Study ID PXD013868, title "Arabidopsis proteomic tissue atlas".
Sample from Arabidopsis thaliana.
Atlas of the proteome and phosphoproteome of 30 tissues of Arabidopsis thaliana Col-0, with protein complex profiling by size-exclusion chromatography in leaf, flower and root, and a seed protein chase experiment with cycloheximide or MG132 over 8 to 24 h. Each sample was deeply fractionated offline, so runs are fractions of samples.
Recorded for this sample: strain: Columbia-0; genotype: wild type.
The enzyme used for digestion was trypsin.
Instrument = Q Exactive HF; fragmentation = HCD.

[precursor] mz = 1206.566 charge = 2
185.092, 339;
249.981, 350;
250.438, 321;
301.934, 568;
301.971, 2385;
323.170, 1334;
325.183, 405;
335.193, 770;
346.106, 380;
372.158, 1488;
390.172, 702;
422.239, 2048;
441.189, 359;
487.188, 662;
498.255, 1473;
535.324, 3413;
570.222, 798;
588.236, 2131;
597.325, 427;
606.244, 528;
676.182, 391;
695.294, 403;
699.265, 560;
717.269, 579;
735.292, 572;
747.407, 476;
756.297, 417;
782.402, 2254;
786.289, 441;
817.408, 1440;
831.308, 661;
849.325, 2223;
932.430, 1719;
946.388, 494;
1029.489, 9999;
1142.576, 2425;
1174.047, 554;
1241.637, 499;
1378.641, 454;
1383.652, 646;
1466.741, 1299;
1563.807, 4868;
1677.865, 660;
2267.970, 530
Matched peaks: y3 335.193, y4 498.255, y5 597.325, y7 817.408, y8 932.430, y9 1029.489, y10 1142.576, y11 1241.637, y13 1466.741, y14 1563.807, y14(2+) 782.402, y15 1677.865, b3 390.172, b5 606.244, b6 735.292, b7 849.325, b8 946.388, b12 1383.652, b3-H2O 372.158, b4-H2O 487.188, b5-H2O 588.236, b6-H2O 717.269, b7-H2O 831.308, internal PPQ 323.170, internal PPQV 422.239, internal PPQVL 535.324
Peptide: ELM[Oxidation]DTENPPQVLPN[Deamidated]GYVYSTK (99%)
Elemental formula: C106H162N24O38S; Bond coverage: 13 of 20; Measured neutral mass: 2411.117 Da